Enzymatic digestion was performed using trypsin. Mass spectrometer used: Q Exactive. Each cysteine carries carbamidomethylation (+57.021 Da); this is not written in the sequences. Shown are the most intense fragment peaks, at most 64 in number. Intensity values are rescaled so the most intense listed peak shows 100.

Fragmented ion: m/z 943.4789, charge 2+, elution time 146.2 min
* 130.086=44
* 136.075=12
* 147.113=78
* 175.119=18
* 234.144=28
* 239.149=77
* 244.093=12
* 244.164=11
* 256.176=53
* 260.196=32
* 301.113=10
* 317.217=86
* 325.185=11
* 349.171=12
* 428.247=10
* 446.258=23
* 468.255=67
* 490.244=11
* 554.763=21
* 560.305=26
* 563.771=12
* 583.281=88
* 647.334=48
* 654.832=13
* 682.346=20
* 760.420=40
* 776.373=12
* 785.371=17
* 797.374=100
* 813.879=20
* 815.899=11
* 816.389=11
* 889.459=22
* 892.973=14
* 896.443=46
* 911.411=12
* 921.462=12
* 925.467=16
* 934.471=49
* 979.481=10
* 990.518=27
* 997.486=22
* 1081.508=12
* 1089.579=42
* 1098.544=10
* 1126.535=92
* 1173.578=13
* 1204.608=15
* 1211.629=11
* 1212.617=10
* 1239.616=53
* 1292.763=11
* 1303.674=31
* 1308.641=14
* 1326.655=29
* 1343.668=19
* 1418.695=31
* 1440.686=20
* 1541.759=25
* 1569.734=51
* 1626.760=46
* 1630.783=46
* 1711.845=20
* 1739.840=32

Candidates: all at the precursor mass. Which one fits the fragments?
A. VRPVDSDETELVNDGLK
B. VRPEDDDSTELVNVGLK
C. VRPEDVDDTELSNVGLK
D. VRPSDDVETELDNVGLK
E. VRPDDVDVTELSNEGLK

Best fit: E
The b and y ions that match come to 11 for A, 11 for B, 11 for C, 11 for D and 32 for E.

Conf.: 0.99
Peak identities: 147.11 = y1; 260.20 = y2; 317.22 = y3; 446.26 = y4; 560.31 = y5; 647.33 = y6; 760.42 = y7; 889.46 = y8; 990.52 = y9; 1089.58 = y10; 1204.61 = y11; 1303.67 = y12; 1418.70 = y13; 1630.78 = y15; 815.90 = y15²⁺; 256.18 = b2; 468.26 = b4; 583.28 = b5; 682.35 = b6; 797.37 = b7; 896.44 = b8; 997.49 = b9; 1126.54 = b10; 563.77 = b10²⁺; 1239.62 = b11; 1326.66 = b12; 1440.69 = b13; 1569.73 = b14; 785.37 = b14²⁺; 1626.76 = b15; 813.88 = b15²⁺; 1739.84 = b16; 130.09 = y1-NH3; 428.25 = y4-H2O; 239.15 = b2-NH3; 979.48 = b9-H2O; 490.24 = b9-H2O²⁺; 554.76 = b10-H2O²⁺; 1308.64 = b12-H2O; 654.83 = b12-H2O²⁺; 776.37 = b14-H2O²⁺; 1098.54 = a10; 1211.63 = a11; 1711.85 = a16; 934.47 = parent-H2O²⁺; 244.09 = int NE; 301.11 = int NEG